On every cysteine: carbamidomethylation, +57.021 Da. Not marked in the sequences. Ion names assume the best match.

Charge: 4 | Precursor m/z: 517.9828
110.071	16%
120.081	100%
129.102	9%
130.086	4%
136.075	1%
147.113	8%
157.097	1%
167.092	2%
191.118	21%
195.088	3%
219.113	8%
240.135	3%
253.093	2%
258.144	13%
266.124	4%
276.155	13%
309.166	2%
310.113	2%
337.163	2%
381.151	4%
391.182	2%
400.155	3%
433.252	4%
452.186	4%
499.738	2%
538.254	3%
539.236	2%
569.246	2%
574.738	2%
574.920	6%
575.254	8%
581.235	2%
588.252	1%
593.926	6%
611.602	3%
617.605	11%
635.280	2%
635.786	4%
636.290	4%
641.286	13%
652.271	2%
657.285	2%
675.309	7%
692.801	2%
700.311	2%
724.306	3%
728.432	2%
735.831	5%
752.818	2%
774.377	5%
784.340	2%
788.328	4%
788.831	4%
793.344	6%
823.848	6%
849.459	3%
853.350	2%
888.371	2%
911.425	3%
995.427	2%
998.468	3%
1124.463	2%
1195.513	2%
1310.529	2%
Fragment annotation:
| m/z | ion |
|---|---|
| 110.071 | imm(H) |
| 120.081 | imm(F) |
| 129.102 | y1-H2O |
| 130.086 | y1-NH3 |
| 147.113 | y1 |
| 167.092 | int GH-CO |
| 191.118 | a2 |
| 195.088 | int GH |
| 219.113 | b2 |
| 253.093 | int HD |
| 258.144 | y2-H2O |
| 266.124 | int AGH |
| 276.155 | y2 |
| 310.113 | int GHD |
| 337.163 | int AAGH |
| 381.151 | int AGHD |
| 391.182 | y3 |
| 499.738 | y8^2+ |
| 538.254 | y4 |
| 574.920 | y15^3+ |
| 575.254 | y15^3+ M+1 |
| 593.926 | y16^3+ |
| 617.605 | y17^3+ |
| 641.286 | y18^3+ |
| 675.309 | y5 |
| 700.311 | y12^2+ |
| 735.831 | y13^2+ |
| 774.377 | y6 |
| 784.340 | y14-H2O^2+ |
| 793.344 | y14^2+ |
| 888.371 | b17-H2O^2+ |
| 998.468 | y8 |
Rank 1: FAAGHDAEGSQSHVHFDEK (confident, 99%)
Mods: none | Monoisotopic mass: 2067.9035 Da | Error: -0.7 ppm | Intensity explained: 78% | Cleavages seen: 14 of 18 | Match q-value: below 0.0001 | Protein's organism: Mus musculus | Observed mass: 2067.902 Da

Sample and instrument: Species in the dataset: Homo sapiens and Mus musculus. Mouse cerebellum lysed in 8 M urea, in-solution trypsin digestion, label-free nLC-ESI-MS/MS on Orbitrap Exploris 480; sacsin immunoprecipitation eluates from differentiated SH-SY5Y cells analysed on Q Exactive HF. Sample conditions: strain: C57BL/6; material: cerebellum; genotype: wild type; extract: whole tissue lysate (8 M urea); method: Orbitrap Exploris 480. The protease used was trypsin. Fragmentation mode: HCD.